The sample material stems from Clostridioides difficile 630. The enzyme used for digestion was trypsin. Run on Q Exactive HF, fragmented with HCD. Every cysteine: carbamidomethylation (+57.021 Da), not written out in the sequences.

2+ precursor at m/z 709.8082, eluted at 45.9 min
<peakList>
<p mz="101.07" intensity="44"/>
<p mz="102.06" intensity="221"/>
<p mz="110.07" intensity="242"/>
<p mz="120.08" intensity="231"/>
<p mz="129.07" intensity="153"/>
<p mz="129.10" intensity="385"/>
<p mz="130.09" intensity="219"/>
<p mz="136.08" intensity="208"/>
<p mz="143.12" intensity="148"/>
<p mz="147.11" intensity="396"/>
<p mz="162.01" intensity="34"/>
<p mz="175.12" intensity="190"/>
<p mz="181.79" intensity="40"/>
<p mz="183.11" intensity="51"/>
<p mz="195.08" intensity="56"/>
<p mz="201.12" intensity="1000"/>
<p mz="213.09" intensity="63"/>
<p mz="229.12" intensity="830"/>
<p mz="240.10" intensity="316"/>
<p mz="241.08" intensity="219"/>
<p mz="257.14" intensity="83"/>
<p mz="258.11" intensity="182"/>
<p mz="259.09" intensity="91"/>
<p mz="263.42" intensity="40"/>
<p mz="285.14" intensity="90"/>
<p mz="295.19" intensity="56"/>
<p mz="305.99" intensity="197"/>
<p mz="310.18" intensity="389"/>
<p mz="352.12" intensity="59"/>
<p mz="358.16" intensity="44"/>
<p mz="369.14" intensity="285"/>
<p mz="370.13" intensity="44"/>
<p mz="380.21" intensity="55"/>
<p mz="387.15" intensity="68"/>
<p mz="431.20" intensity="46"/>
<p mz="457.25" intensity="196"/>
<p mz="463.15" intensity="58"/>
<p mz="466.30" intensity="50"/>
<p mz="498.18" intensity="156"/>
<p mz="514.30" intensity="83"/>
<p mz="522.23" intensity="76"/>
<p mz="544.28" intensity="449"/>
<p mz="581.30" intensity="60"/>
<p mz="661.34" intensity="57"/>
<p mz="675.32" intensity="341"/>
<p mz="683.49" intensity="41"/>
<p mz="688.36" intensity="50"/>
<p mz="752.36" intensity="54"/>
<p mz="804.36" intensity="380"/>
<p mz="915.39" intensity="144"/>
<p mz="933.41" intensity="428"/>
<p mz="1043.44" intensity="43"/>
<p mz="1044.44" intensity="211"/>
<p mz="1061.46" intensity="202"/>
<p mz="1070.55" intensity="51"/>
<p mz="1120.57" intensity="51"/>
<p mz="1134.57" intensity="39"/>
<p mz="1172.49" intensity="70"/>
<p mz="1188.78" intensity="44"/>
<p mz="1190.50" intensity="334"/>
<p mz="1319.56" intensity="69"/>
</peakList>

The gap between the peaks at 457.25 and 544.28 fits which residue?
The spacing of 87.03 matches serine (S), whose residue mass is 87.03.

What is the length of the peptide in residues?
11 residues in total.

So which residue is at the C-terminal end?
K = lysine.

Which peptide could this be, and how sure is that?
{"VEEQEEMSFYK": "high"}

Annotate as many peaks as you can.
immonium Q = 101.07, immonium E = 102.06, immonium F = 120.08, y1-H2O = 129.10, y1-NH3 = 130.09, immonium Y = 136.08, y1 = 147.11, a2 = 201.12, b2 = 229.12, int(EQ-H2O) = 240.10, int(EE-H2O) = 241.08, int(EQ) = 258.11, int(EE) = 259.09, y2 = 310.18, b3 = 358.16, int(EEQ-H2O) = 369.14, int(EEQ) = 387.15, y3 = 457.25, y8-H2O++ = 522.23, y4 = 544.28, y5 = 675.32, y6 = 804.36, y7-H2O = 915.39, y7 = 933.41, y8-H2O = 1043.44, y8-NH3 = 1044.44, y8 = 1061.46, y9-H2O = 1172.49, y9 = 1190.50, y10 = 1319.56